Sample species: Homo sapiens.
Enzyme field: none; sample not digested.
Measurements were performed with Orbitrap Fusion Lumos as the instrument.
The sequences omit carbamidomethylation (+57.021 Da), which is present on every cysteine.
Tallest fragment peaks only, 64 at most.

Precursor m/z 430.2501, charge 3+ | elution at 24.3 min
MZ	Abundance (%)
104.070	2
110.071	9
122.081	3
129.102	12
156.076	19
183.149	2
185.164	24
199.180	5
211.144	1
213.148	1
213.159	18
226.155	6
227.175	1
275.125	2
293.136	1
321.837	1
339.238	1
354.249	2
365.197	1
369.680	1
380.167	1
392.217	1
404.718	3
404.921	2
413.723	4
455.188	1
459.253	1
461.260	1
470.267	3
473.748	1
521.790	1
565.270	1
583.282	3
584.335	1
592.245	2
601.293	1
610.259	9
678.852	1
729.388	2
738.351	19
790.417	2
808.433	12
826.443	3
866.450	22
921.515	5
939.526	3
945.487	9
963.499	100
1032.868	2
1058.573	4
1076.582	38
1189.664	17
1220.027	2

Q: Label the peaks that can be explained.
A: [(156.076, "y1 +H"), (293.136, "y2 +H"), (380.167, "y3 +S"), (610.259, "y5 +TE"), (738.351, "y6 +K"), (369.680, "y6++"), (866.450, "y7 +K"), (963.499, "y8 +P"), (321.837, "y8+++"), (1076.582, "y9 +L"), (1189.664, "y10 +L"), (213.159, "b2 +VL"), (275.125, "y2-H2O"), (592.245, "y5-H2O"), (945.487, "y8-H2O"), (1058.573, "y9-H2O"), (185.164, "a2"), (183.149, "int LP-CO"), (199.180, "int LL-CO"), (211.144, "int LP"), (226.155, "int PK"), (227.175, "int LL"), (339.238, "int LPK"), (354.249, "int PKK"), (455.188, "int TESH"), (584.335, "int PKKTE"), (110.071, "immonium H")]

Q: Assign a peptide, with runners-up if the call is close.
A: VLLPKKTESHH, probability 99%